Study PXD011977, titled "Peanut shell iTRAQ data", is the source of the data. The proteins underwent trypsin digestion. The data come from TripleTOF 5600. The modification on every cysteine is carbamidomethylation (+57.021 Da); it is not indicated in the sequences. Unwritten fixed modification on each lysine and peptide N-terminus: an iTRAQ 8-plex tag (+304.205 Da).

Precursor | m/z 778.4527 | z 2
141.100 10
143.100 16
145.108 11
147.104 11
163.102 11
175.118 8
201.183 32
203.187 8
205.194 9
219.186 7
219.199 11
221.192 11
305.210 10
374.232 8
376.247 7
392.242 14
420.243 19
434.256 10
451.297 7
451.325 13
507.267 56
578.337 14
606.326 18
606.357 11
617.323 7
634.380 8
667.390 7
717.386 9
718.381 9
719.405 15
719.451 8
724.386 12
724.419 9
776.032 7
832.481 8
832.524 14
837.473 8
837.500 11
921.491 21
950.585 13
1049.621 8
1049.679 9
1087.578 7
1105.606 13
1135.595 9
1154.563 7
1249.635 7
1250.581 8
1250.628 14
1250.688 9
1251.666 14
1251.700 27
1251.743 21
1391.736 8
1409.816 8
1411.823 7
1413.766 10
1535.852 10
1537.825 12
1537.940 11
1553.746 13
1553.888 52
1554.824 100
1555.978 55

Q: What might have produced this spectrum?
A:
1. SDVILGSEK	near certain, 99%

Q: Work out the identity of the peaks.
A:
- 507.27: b2
- 392.24: b1
- 832.52: b5
- 578.34: a3
- 451.33: y1
- 1105.61: b8
- 950.59: y6
- 837.50: y5
- 305.21: tag ion
- 724.42: y4
- 667.39: y3
- 1087.58: b8-H2O

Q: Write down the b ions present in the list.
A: b1, b2, b5 and b8.

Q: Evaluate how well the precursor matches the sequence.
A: The calculated m/z is 778.4612, so the error is -10.9 ppm.

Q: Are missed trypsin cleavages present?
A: Zero.

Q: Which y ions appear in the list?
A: y1, y3, y4, y5 and y6.